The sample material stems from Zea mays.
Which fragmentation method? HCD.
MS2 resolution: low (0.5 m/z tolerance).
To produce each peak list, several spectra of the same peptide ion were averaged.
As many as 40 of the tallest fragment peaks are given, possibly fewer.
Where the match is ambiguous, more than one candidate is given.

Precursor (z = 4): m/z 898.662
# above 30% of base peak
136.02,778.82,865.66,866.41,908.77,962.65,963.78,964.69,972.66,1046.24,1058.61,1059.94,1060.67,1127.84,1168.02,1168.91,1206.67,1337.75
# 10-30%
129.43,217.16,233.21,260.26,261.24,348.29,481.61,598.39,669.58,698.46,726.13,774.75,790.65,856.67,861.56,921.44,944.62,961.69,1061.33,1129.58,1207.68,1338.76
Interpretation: VSNFLHYTPFMYFQSQEQ[Deamidated]TLAHDAHSYSGGK (low) or VSNFLHYTPFMYFQSQ[Deamidated]EQTLAHDAHSYSGGK (low) or VSNFLHYTPFMYFQ[Deamidated]SQEQTLAHDAHSYSGGK (very low)
Ion assignments (best match): imm(Y) at 136.02, y3 at 261.24, y4 at 348.29, y6 at 598.39, b11²⁺ at 669.58, b6 at 698.46, y16-H2O²⁺ at 856.67, b7 at 861.56, y16²⁺ at 865.66, y17²⁺ at 908.77, y9 at 921.44, b8-H2O at 944.62, b8 at 962.65, y10 at 1058.61, b17²⁺ at 1060.67, y20²⁺ at 1127.84, y11 at 1129.58, b10 at 1206.67, b10 M+1 at 1207.68, b11 at 1337.75, b11 M+1 at 1338.76